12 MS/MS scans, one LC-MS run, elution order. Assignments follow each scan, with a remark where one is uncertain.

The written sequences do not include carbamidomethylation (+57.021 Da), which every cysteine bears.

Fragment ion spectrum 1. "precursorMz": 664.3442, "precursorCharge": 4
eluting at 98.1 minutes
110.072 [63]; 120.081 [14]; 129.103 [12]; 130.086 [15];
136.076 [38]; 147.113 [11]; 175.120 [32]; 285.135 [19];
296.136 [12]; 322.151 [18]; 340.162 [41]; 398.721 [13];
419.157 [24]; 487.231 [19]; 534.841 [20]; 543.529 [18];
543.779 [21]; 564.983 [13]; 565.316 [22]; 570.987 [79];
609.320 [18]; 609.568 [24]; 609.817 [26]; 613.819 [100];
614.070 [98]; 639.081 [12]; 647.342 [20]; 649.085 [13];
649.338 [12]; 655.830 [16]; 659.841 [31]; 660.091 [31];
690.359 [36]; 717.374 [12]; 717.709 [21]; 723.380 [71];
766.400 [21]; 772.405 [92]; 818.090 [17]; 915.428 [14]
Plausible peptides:
* TTHFVEGGDAGNREDQINRLIRR	90%
Calculated mass: 2653.3433 Da
Cleavages seen: 9 of 22
Source protein: Large ribosomal subunit protein uL30 (RPL7, P18124)
Species: Homo sapiens
Order not shown by the fragments: G7-D9, A10-D15, Q16-R22
Interpreted peaks: y21++++ 613.819 | y21++++ iso1 614.070 | y20+++ 772.405 | y14+++ 570.987 | y19+++ 723.380 | imm H 110.072 | b3 340.162 | y18+++ 690.359 | y1 175.120 | precursor-H2O++++ 659.841 | precursor-NH3++++ 660.091 | y17+++ 647.342 | y8++ 534.841 | b4 487.231 | HF internal 285.135 | b3-H2O 322.151 | y21+++ 818.090 | imm F 120.081 | y22++++ 639.081

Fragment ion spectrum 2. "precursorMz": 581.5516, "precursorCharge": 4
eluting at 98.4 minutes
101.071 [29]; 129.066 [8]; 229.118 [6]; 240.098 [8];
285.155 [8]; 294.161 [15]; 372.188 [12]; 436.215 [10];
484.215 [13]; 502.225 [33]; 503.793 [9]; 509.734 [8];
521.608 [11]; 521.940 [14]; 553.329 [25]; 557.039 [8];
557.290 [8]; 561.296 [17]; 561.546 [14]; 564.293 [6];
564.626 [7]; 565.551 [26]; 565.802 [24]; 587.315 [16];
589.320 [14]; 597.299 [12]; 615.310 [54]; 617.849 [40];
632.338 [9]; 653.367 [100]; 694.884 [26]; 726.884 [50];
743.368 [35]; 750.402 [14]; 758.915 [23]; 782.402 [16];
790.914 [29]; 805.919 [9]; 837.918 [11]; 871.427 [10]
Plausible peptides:
* ERESLQQM[Oxidation]AEVTREGFRLK	90%
Calculated mass: 2322.1750 Da
Cleavages seen: 8 of 18
Source protein: Glucosidase 2 subunit beta (PRKCSH, P14314)
Species: Homo sapiens
Order not shown by the fragments: E1-S4, T12-K19
Interpreted peaks: y11++ 653.367 | b5 615.310 | y12++ 726.884 | y10++ 617.849 | b6 743.368 | b4 502.225 | y13++ 790.914 | imm Q 101.071 | precursor-CH4SO++++ 565.551 | y12-CH4SO++ 694.884 | y9++ 553.329 | precursor-CH4SO++++ iso1 565.802 | y13-CH4SO++ 758.915 | y13-NH3++ 782.402 | a5 587.315 | b4-H2O 484.215 | b6++ 372.188 | b5-H2O 597.299 | b7 871.427 | b7++ 436.215 | y8++ 503.793 | b8++ 509.734 | EV internal 229.118

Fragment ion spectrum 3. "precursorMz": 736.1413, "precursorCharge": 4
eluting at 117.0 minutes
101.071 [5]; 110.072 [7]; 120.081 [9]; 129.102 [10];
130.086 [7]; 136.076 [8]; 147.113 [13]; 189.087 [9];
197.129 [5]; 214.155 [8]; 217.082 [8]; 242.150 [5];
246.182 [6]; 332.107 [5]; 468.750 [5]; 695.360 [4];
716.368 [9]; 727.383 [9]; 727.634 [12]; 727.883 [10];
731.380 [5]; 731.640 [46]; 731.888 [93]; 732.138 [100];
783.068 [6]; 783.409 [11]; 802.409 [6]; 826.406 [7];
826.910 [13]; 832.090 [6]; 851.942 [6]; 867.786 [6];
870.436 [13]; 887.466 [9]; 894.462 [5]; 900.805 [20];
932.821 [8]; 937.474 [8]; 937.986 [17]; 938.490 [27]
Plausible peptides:
* QLVAREQEITAVQARMQASYREHVK	90%
Calculated mass: 2940.5352 Da
Cleavages seen: 9 of 24
Source protein: Ribosome-binding protein 1 (RRBP1, Q9P2E9)
Species: Homo sapiens
Order not shown by the fragments: A4-I9, Q13-H23
Interpreted peaks: precursor-NH3++++ iso1 732.138 | precursor-NH3++++ 731.888 | precursor-H2O++++ 731.640 | y24+++ 938.490 | y23+++ 900.805 | y16++ 937.986 | y1 147.113 | y1-H2O 129.102 | y15++ 887.466 | a2 214.155 | b8-NH3 937.474 | imm Y 136.076 | imm H 110.072 | y1-NH3 130.086 | y14++ 851.942 | y2 246.182 | y22+++ 867.786 | y13++ 802.409 | b2 242.150 | b8-H2O++ 468.750 | a1 101.071

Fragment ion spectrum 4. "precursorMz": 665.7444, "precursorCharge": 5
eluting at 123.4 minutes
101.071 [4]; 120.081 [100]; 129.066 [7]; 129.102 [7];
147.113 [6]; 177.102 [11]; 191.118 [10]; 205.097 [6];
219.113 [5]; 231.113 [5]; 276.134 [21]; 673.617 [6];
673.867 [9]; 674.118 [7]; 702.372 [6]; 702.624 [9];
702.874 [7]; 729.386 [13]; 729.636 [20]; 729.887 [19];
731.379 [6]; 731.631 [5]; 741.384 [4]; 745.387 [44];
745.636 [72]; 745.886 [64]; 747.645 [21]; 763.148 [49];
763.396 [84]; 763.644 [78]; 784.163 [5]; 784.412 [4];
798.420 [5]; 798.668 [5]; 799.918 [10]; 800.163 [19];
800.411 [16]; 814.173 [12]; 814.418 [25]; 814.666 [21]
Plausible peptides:
* AGFAGDDAPRAVFPSIVGRPRHQGVM[Oxidation]VGMGQK	35%
* AGFAGDDAPRAVFPSIVGRPRHQGVMVGM[Oxidation]GQK	25%
The fragments leave the site open.
Interpreted peaks under the best match: imm F 120.081 | b3 276.134 | y1-H2O 129.102 | b2 129.066 | y1 147.113 | a2 101.071

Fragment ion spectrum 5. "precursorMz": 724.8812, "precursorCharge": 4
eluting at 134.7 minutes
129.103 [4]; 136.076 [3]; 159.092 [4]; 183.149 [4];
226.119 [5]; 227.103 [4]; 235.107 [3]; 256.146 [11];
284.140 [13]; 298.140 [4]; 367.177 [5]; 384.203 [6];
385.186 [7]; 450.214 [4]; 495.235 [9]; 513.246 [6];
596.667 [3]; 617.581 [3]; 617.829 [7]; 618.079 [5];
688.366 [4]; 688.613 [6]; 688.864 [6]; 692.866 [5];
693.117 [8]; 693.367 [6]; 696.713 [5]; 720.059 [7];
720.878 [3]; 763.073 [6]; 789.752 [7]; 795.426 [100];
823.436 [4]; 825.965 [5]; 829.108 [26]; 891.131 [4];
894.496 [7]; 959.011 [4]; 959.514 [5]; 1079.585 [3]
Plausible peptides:
* AGPWTPEAAVEHPEAVRQLHREFLR	90%
Calculated mass: 2895.4892 Da
Cleavages seen: 9 of 24
Source protein: Betaine--homocysteine S-methyltransferase 1 (BHMT, Q93088)
Species: Homo sapiens
Order not shown by the fragments: A1-G2, A8-V10, P13-R25
Interpreted peaks: y20+++ 795.426 | y21+++ 829.108 | PW internal 284.140 | PW-CO internal 256.146 | b5-H2O 495.235 | y23++++ iso1 693.117 | y18+++ 720.059 | PWT internal 385.186 | y14++ 894.496 | y23++++ iso2 693.367 | b5 513.246 | y19+++ 763.073 | y15++ iso1 959.514 | PWT-H2O internal 367.177 | y13++ 825.965 | y23++++ 692.866 | b3 226.119 | y22+++ 891.131 | imm W 159.092 | y15++ 959.011 | PE internal 227.103 | PEA internal 298.140 | y18++ 1079.585 | y14+++ 596.667

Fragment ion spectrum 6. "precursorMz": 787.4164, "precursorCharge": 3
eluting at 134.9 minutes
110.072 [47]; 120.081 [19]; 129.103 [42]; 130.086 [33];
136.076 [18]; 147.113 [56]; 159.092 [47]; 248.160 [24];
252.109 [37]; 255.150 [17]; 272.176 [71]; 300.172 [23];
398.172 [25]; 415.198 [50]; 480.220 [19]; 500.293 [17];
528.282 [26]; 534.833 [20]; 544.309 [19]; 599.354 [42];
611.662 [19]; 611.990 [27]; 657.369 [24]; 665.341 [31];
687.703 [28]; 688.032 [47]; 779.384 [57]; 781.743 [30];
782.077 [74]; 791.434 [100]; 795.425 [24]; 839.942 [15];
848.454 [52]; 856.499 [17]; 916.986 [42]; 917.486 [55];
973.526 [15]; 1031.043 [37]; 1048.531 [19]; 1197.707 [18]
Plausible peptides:
* WIDIHNPATN[Deamidated]EVIGRVPQATK	99%
Calculated mass: 2359.2284 Da
Cleavages seen: 12 of 20
Source protein: Methylmalonate-semialdehyde/malonate-semialdehyde dehydrogenase [acylating], mitochondrial (ALDH6A1, Q02252)
Species: Homo sapiens
Order not shown by the fragments: W1-I2, P7-T9, V12-I13, G14-V16, P17-A19
Interpreted peaks: y15++ 791.434 | precursor-NH3+++ iso1 782.077 | a2 272.176 | b6 779.384 | y1 147.113 | y17++ iso1 917.486 | y16++ 848.454 | b3 415.198 | imm W 159.092 | imm H 110.072 | y17++ 916.986 | y11++ 599.354 | y1-H2O 129.103 | y19++ 1031.043 | HN internal 252.109 | y1-NH3 130.086 | b5 665.341 | precursor-NH3+++ 781.743 | b4 528.282 | y2 248.160 | b2 300.172 | y10++ 534.833 | y5 544.309 | b9 1048.531 | DIHN internal 480.220 | y11 1197.707 | y8 856.499 | y16-NH3++ 839.942 | y18++ 973.526

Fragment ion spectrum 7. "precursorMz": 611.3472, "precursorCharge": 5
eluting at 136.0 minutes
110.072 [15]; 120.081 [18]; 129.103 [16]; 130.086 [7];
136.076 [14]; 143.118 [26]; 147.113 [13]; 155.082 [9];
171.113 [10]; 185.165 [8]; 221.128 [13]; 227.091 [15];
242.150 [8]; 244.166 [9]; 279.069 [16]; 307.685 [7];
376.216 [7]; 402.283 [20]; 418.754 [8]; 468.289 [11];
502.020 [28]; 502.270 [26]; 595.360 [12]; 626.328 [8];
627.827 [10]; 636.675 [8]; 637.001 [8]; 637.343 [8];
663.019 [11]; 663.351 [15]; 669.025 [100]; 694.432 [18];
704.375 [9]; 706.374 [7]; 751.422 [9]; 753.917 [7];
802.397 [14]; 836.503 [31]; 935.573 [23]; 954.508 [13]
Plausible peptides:
* AGIPKGVVNVLPGSGSLVGQRLSDHPDVRK	90%
Calculated mass: 3051.6942 Da
Cleavages seen: 11 of 29
Source protein: Cytosolic 10-formyltetrahydrofolate dehydrogenase (ALDH1L1, O75891)
Species: Homo sapiens
Order not shown by the fragments: A1-I3, P4-N9, G13-L17, G19-D24, P26-D27, V28-R29
Interpreted peaks: y19+++ 669.025 | b9 836.503 | GI-CO internal 143.118 | b10 935.573 | y3 402.283 | y1-H2O 129.103 | imm H 110.072 | y1 147.113 | y18++ 954.508 | PKGVVN internal 595.360 | b10++ 468.289 | GI internal 171.113 | y6 751.422 | y12++ 704.375 | PG internal 155.082 | y18+++ 636.675 | b9++ 418.754 | b3 242.150 | y1-NH3 130.086 | y5++ 307.685 | y6++ 376.216 | y13++ 753.917

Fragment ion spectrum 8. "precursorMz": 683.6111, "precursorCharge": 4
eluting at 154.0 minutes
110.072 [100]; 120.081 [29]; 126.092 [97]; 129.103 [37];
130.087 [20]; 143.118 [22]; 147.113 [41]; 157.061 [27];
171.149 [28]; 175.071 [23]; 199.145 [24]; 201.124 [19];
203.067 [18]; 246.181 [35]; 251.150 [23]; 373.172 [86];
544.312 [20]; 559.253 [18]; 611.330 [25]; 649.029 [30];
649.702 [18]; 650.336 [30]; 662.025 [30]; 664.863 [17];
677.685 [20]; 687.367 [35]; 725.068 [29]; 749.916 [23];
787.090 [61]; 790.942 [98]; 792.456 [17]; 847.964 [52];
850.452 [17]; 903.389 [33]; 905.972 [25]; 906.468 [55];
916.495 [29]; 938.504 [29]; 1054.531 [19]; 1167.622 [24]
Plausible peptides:
* [Acetyl]-SDKWIDIHNPATNEVIGRVPQATK	90%
Calculated mass: 2730.4089 Da
Cleavages seen: 9 of 23
Source protein: Methylmalonate-semialdehyde/malonate-semialdehyde dehydrogenase [acylating], mitochondrial (ALDH6A1, Q02252)
Species: Homo sapiens
Order not shown by the fragments: S1-K3, P10-V19, P20-T23
Interpreted peaks: imm H 110.072 | y15++ 790.942 | b3 373.172 | y21+++ 787.090 | y16++ 847.964 | y1 147.113 | y1-H2O 129.103 | y19+++ 687.367 | y18+++ 649.029 | y17++ 916.495 | y20+++ 725.068 | y17+++ 611.330 | IH internal 251.150 | y5 544.312 | y1-NH3 130.087 | b4 559.253

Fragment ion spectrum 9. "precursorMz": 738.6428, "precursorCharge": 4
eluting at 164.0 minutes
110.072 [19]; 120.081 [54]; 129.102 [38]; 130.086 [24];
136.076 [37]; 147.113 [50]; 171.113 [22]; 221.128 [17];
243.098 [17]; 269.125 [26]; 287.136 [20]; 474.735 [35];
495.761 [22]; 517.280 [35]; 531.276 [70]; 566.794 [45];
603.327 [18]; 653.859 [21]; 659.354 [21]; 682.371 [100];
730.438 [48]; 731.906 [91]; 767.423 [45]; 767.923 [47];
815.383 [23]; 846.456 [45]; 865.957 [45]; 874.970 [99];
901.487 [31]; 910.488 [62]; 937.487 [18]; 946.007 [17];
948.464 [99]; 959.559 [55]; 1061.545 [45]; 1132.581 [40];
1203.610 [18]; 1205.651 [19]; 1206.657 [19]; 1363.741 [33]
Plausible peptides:
* AAM[Oxidation]PRIYELAAGGTAVGTGLNTRIGFAEK	90%
Calculated mass: 2950.5335 Da
Cleavages seen: 10 of 28
Source protein: Fumarate hydratase, mitochondrial (FH, P07954)
Species: Homo sapiens
Order not shown by the fragments: A1-E8, G13-T14, T18-E28
Interpreted peaks: y13++ 682.371 | b8 948.464 | y18++ 874.970 | y14++ 731.906 | b9++ 531.276 | y19++ 910.488 | imm F 120.081 | y1 147.113 | y15++ iso1 767.923 | y17++ 846.456 | y15++ 767.423 | y18-H2O++ 865.957 | b10++ 566.794 | b9 1061.545 | b10 1132.581 | y1-H2O 129.102 | imm Y 136.076 | b8++ 474.735 | y13 1363.741 | y19-H2O++ 901.487 | y1-NH3 130.086 | AV internal 171.113 | y12++ 653.859 | PRIYE internal 659.354 | AGGT internal 287.136 | b11 1203.610 | y20-NH3++ 937.487 | y20++ 946.007

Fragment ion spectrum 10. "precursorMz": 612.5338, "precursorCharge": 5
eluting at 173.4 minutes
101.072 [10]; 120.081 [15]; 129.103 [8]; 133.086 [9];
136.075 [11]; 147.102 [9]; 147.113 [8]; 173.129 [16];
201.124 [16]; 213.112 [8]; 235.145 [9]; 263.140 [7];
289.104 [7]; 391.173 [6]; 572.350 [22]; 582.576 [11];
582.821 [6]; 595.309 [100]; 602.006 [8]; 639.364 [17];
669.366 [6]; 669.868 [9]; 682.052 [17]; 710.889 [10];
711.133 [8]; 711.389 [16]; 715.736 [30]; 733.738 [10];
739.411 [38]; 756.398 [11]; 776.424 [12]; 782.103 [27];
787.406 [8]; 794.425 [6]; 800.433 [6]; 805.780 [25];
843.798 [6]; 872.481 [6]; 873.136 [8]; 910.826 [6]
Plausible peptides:
* VTQDSLAQATQLAEERIGNVRTVRAFGK	90%
Calculated mass: 3057.6319 Da
Cleavages seen: 10 of 27
Source protein: ATP-binding cassette sub-family B member 10, mitochondrial (ABCB10, Q9NRK6)
Species: Homo sapiens
Order not shown by the fragments: V1-T2, S5-L6, L12-G27
Interpreted peaks: y20+++ 739.411 | y19+++ 715.736 | y21+++ 782.103 | y22+++ 805.780 | y17+++ 639.364 | y18+++ 682.052 | a2 173.129 | b2 201.124 | imm F 120.081 | imm Q 101.072 | y1-H2O 129.103 | y1 147.113 | y25+++ 910.826 | y24+++ 872.481

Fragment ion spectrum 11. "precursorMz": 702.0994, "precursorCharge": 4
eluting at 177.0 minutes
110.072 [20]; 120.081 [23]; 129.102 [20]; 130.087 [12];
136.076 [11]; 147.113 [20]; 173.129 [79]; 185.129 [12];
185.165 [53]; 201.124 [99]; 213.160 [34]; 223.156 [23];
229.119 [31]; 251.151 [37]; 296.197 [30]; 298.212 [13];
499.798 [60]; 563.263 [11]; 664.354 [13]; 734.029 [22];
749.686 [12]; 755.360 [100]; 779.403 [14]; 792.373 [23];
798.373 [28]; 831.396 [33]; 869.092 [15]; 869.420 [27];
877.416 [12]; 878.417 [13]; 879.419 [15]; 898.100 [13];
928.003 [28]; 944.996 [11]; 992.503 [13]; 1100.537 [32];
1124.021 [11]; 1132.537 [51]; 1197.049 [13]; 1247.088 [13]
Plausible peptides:
* ISIVEPGYFRTGMTNMTQSLERM[Oxidation]K	55%
* ISIVEPGYFRTGMTNM[Oxidation]TQSLERMK	25%
* ISIVEPGYFRTGM[Oxidation]TNMTQSLERMK	10%
The fragments leave the site open.
Source protein: 17-beta-hydroxysteroid dehydrogenase type 6 (HSD17B6, O14756)
Species: Homo sapiens
Interpreted peaks under the best match: y19+++ 755.360 | b2 201.124 | a2 173.129 | IV-CO internal 185.165 | y19++ 1132.537 | IV internal 213.160 | y21+++ 831.396 | y19-CH4SO++ 1100.537 | VE internal 229.119 | b3-H2O 296.197 | y20+++ 798.373 | y22+++ iso1 869.420 | imm F 120.081 | y1 147.113 | y1-H2O 129.102 | y22+++ 869.092 | y6 779.403 | y23+++ 898.100 | y20++ 1197.049 | y1-NH3 130.087 | y19-NH3++ 1124.021 | imm Y 136.076

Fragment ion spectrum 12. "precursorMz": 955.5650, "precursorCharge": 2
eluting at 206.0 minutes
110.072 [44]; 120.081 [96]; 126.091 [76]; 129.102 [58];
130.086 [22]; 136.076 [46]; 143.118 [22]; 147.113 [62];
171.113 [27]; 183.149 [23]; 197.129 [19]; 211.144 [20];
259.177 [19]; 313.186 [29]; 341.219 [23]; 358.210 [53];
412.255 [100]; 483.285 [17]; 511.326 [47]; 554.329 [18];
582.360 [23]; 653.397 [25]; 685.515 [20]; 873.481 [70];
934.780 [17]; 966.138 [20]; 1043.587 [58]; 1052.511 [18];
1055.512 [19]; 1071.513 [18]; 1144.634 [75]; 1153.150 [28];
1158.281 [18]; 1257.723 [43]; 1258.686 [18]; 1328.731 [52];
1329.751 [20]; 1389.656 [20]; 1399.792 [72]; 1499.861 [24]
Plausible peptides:
* [Acetyl]-VAAKVAALTGLPFVTAPNK	95%
Calculated mass: 1909.1037 Da
Cleavages seen: 9 of 18
Source protein: Fumarate hydratase, mitochondrial (FH, P07954)
Species: Homo sapiens
Order not shown by the fragments: V1-K4, G10-L11, P12-A16, P17-N18
Interpreted peaks: b4 412.255 | imm F 120.081 | y11 1144.634 | y14 1399.792 | y8 873.481 | y1 147.113 | y10 1043.587 | y1-H2O 129.102 | y3 358.210 | b5 511.326 | y12 1257.723 | VA internal 171.113 | b7 653.397 | LP-CO internal 183.149 | b6 582.360 | VA-CO internal 143.118 | y1-NH3 130.086 | LP internal 211.144

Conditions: Species of origin: Homo sapiens. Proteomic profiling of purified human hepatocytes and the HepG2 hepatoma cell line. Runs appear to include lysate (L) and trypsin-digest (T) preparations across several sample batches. Sample details: method: Q Exactive, LC-MS/MS. The protein sample was treated with trypsin for digestion. Ion dissociation was performed by HCD.